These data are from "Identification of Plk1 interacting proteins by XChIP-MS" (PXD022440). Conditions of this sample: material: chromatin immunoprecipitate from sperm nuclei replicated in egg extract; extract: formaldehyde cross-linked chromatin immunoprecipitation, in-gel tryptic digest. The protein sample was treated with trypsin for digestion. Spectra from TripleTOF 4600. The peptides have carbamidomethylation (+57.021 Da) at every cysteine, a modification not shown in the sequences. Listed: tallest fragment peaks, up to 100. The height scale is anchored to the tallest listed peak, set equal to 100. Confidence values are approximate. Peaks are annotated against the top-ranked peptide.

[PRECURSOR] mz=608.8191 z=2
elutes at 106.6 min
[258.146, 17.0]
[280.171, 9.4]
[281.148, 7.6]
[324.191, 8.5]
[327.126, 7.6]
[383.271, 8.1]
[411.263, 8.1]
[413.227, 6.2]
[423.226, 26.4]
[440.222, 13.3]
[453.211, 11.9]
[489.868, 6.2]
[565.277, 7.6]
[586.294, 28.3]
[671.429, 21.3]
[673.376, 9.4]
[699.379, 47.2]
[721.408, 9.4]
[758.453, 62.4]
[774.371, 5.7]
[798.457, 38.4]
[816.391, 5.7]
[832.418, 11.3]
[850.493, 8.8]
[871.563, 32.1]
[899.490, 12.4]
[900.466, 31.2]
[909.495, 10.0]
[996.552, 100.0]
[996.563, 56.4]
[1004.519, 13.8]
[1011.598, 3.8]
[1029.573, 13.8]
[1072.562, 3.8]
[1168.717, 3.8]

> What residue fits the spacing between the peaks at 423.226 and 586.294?
The peaks are 163.068 apart, matching tyrosine (Y) with residue mass 163.063.

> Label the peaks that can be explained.
423.226 y(3)
586.294 y(4)
699.379 y(5)
899.490 y(7)
996.552 y(8)
258.146 y(2)-H2O
411.263 PTVL internal

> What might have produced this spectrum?
GYPTVLYFEK
How sure: confident

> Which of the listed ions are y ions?
y3, y4, y5, y7 and y8.

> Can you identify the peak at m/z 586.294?
Ion: y(4). m/z: 586.294. Corresponds to the last 4 residues (YFEK), charge 1+.